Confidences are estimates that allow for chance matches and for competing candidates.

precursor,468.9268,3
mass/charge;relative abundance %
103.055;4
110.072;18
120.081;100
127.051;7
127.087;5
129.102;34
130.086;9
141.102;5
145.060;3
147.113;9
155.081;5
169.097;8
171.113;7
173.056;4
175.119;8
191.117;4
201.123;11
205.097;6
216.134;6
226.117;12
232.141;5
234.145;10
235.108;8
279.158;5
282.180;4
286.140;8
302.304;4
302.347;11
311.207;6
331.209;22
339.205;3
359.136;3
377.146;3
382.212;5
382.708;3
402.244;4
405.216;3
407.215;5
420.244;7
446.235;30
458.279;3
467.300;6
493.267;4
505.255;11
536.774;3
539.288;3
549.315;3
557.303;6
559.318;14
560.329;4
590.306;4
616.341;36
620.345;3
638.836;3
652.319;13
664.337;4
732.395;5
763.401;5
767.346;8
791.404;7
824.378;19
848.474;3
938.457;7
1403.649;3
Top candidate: KGPALFSFHSVSK, 99%
Calculated monoisotopic mass: 1403.7561 Da | Error: +1.7 ppm | Explained intensity: 45% | Bonds covered: 8 of 12 | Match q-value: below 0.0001 | Source protein: Putative Alanine aminotransferase (QR46_2475, A0A132NU12)
What each peak is: {"110.072": "immonium H", "120.081": "immonium F", "129.102": "y1-H2O", "130.086": "y1-NH3", "147.113": "y1", "169.097": "b2-NH3", "216.134": "y2-H2O", "226.117": "int(GPA)", "234.145": "y2", "279.158": "y5^2", "282.180": "int(PAL)", "339.205": "int(GPAL)", "420.244": "y4", "467.300": "b5", "493.267": "b9^2", "536.774": "b10^2", "539.288": "y5-H2O", "557.303": "y5", "638.836": "y12^2", "791.404": "y7", "848.474": "b8", "938.457": "y8"}

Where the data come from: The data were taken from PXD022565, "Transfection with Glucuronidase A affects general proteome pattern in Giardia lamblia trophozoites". The sample analysed here came from Giardia duodenalis assemblage B. Experimental condition: strain: WBC6; material: trophozoites; genotype: wild type (untransfected); medium: modified TYI-S-33. Peptides were generated by digestion with trypsin. Data were collected with HCD fragmentation on Q Exactive HF.